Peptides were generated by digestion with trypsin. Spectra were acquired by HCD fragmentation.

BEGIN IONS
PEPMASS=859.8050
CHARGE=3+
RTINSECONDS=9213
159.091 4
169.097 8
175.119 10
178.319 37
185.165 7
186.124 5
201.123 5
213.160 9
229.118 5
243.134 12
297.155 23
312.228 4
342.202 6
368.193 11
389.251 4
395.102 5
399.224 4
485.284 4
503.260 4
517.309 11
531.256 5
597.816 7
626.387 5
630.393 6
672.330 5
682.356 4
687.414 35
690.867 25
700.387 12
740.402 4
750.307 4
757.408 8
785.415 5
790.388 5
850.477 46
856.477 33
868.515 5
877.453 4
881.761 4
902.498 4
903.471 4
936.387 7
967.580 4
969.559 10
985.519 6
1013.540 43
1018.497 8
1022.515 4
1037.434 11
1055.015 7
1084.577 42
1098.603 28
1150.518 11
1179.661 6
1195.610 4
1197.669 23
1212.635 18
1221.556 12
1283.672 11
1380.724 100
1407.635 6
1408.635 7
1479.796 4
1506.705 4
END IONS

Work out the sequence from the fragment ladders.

The precursor at m/z 859.8050, charge 3+, has a neutral mass of 2576.393 Da.

The y series is read from the C-terminus and starts from water plus a proton (19.018):
y1 175.119: +156.101 = R
y3 389.251: +214.132 = tentatively L/I + T, order unknown
y4 517.309: +128.058 = Q
y5 630.393: +113.084 = L/I
y6 687.414: +57.021 = G
y7 850.477: +163.063 = Y
y8 1013.540: +163.063 = Y
y9 1084.577: +71.037 = A
y10 1212.635: +128.058 = Q
y11 1283.672: +71.037 = A
y12 1380.724: +97.052 = P
y13 1479.796: +99.072 = V
From the final y ion to the whole peptide (MH+): 1097.60 = a gap, left open

The b-ion series, read from the N-terminus, with a start of 1.007 (one proton):
b ion 700.387: +699.380 = a gap, left open
b ion 757.408: +57.021 = G
b ion 856.477: +99.069 = V
b ion 969.559: +113.082 = L/I
b ion 1098.603: +129.044 = E
b ion 1197.669: +99.066 = V

Combined: <699.380>GVLEVPAQAYYGLQ<214.132>R. These steps give only the mass of each gap. I and L are not distinguished.

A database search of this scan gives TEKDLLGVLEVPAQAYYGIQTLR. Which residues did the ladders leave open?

699.380 Da is TEKDLL, whose residues add up to 699.380.
214.132 Da is TL, whose residues add up to 214.132.
Peptide mass: 2576.385 Da (calculated).

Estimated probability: 0.99
Fragment annotation: 175.119 y1+, 389.251 y3+, 517.309 y4+, 630.393 y5+, 687.414 y6+, 850.477 y7+, 1013.540 y8+, 1084.577 y9+, 1212.635 y10+, 1283.672 y11+, 1380.724 y12+, 690.867 y12++, 1479.796 y13+, 740.402 y13++, 700.387 b6+, 757.408 b7+, 856.477 b8+, 969.559 b9+, 485.284 b9++, 1098.603 b10+, 1197.669 b11+, 186.124 y3-H2O++, 1195.610 y10-NH3+, 597.816 y10-H2O++, 682.356 y12-NH3++, 1179.661 b11-H2O+, 169.097 internal-PA, 185.165 internal-VL-CO, 201.123 internal-DL-CO, 213.160 internal-VL, 229.118 internal-DL, 243.134 internal-LE, 297.155 internal-PAQ, 342.202 internal-DLL, 368.193 internal-PAQA, 399.224 internal-DLLG, 531.256 internal-PAQAY